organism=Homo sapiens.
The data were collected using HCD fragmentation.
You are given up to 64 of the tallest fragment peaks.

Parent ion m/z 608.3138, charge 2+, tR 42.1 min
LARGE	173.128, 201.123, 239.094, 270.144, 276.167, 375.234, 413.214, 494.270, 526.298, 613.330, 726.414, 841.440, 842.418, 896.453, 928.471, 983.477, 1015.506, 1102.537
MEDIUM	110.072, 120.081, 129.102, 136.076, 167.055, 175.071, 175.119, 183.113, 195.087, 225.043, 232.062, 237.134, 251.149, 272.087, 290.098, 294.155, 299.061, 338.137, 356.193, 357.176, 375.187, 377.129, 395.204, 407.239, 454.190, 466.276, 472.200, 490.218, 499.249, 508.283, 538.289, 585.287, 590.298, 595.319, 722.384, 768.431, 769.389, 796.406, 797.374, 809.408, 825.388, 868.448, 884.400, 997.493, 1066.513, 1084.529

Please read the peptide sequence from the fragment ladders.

From precursor m/z 608.3138 and charge 2+, the neutral mass comes to 1214.613 Da.

We read the y series from the C-terminus, starting from water plus a proton (19.018):
y? 356.193: +337.175 = a stretch that the mass alone does not identify
y? 413.214: +57.021 = G
y? 526.298: +113.084 = L/I
y? 613.330: +87.032 = S
y? 726.414: +113.084 = L/I
y? 841.440: +115.026 = D
y? 928.471: +87.031 = S
y? 1015.506: +87.035 = S
y? 1102.537: +87.031 = S
Whole peptide (MH+) minus the last y ion: 113.08 = L/I

b ions read from the N-terminal end; the starting point is a proton (1.007):
b2 201.123: +200.116 = a gap (could be L/I + S, or T + V, in either order)
b4 375.187: +174.064 = a mass that would fit S + S
b5 490.218: +115.031 = D
b? 997.493: +507.275 = a stretch that the mass alone does not identify
Spacing between the final b ion and MH+ minus water: 200.12 = a gap (could be L/I + S, or T + V, in either order)

Joining the ladders at b 997.493 and y 356.193: 137.06 = H

Combined: LSSSDLSLGH<gap 200.12>. These steps give only the mass of each gap. L stands for leucine or isoleucine, which have the same mass.

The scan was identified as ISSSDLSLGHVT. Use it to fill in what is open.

Gap 200.12 -> VT (200.116)
The peptide's calculated mass is 1214.614 Da.

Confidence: 99%
Identified fragments: 110.072 is H immonium | 173.128 is a2 | 175.071 is int SS | 183.113 is b2-H2O | 195.087 is int GH | 201.123 is b2 | 237.134 is int HV | 270.144 is b3-H2O | 272.087 is int SSD-H2O | 290.098 is int SSD | 294.155 is int GHV | 356.193 is y3 | 357.176 is b4-H2O | 375.187 is b4 | 377.129 is int SSSD | 395.204 is y4-H2O | 407.239 is int LGHV | 413.214 is y4 | 472.200 is b5-H2O | 490.218 is b5 | 499.249 is b10(2+) | 508.283 is y5-H2O | 526.298 is y5 | 585.287 is b6-H2O | 595.319 is y6-H2O | 613.330 is y6 | 726.414 is y7 | 841.440 is y8 | 842.418 is b9-H2O | 928.471 is y9 | 997.493 is b10 | 1015.506 is y10 | 1084.529 is y11-H2O | 1102.537 is y11